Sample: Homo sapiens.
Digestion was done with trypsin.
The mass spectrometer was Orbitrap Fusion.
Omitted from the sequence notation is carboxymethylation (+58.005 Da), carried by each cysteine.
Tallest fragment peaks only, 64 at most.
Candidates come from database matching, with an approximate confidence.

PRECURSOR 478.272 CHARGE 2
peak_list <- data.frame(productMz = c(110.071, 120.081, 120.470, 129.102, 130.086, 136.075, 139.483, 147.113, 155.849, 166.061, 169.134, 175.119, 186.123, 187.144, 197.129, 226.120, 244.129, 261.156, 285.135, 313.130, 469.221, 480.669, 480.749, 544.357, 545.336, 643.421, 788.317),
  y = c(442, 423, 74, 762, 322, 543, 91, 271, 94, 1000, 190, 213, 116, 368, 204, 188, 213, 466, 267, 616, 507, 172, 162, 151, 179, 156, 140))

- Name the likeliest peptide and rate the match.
  [+27.9949]-HFVGILNK, 0.90

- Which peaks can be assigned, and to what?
  110.07 [immonium H], 120.08 [immonium F], 129.10 [y_1-H2O+], 130.09 [y_1-NH3+], 147.11 [y_1+], 166.06 [b_1+], 244.13 [y_2-NH3+], 261.16 [y_2+], 285.14 [a_2+], 313.13 [b_2+], 469.22 [b_4+], 643.42 [y_6+]

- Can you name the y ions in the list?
  y1, y2 and y6.

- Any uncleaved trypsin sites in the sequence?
  None.

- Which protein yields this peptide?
  DNA-directed RNA polymerase I subunit RPA49 (POLR1E, Q9GZS1), residues 87 to 94.

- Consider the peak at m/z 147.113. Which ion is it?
  mz=147.113; ion=y_1+; description=the last residue (K), charge 1+